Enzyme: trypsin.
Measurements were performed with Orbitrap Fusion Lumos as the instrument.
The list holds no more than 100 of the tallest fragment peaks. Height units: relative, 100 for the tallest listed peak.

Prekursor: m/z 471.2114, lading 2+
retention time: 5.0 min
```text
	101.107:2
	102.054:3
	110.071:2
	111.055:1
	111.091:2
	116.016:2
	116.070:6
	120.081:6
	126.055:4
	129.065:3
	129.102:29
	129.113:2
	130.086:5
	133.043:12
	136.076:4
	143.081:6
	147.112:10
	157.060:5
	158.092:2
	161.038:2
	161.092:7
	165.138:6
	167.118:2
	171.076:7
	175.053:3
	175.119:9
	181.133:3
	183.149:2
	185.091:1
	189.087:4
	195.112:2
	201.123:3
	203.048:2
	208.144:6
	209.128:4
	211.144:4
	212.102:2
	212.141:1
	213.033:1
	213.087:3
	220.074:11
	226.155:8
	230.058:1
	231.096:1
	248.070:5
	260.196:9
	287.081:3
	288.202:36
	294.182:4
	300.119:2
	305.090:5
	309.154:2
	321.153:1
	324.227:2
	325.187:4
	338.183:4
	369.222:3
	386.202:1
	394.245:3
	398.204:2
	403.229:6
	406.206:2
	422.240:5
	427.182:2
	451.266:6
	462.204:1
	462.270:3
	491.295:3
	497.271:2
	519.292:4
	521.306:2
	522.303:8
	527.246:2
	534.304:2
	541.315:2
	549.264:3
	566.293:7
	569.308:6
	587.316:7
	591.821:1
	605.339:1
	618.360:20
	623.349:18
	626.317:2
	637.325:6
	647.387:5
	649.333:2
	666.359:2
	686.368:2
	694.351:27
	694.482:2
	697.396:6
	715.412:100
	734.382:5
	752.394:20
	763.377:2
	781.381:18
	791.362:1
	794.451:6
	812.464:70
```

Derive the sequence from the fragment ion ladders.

The precursor m/z of 471.2114 at charge 2+ translates to a neutral mass of 940.408 Da.

The y-ion series, read from the C-terminus, with a start of 19.018 (water plus a proton):
y1 175.119: +156.101 = R
y2 288.202: +113.083 = L/I
y3 403.229: +115.027 = D
y4 566.293: +163.064 = Y
y5 637.325: +71.032 = A
y6 694.351: +57.026 = G
y7 781.381: +87.030 = S
Mass difference, last y ion to MH+: 160.03 = C(+57.02)

b ladder, read from the N-terminal end, beginning with a proton (1.007):
b2 248.070: +247.063 = a mass that would fit C(+57.02) + S
b3 305.090: +57.020 = G

With a calculated mass of 940.407 Da, C[Carbamidomethyl]SGAYDLR is the matched peptide. Note that the steps do not separate L from I.

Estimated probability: 99%
Annotation: R immonium = 129.113, a1 = 133.043, Y immonium = 136.076, y1-NH3 = 158.092, y1 = 175.119, a2 = 220.074, b2-H2O = 230.058, b2 = 248.070, b3-H2O = 287.081, y2 = 288.202, b3 = 305.090, y3-NH3 = 386.202, y3 = 403.229, parent-H2O(2+) = 462.204, y4-NH3 = 549.264, y4 = 566.293, y5 = 637.325, y6 = 694.351, y7-H2O = 763.377, y7 = 781.381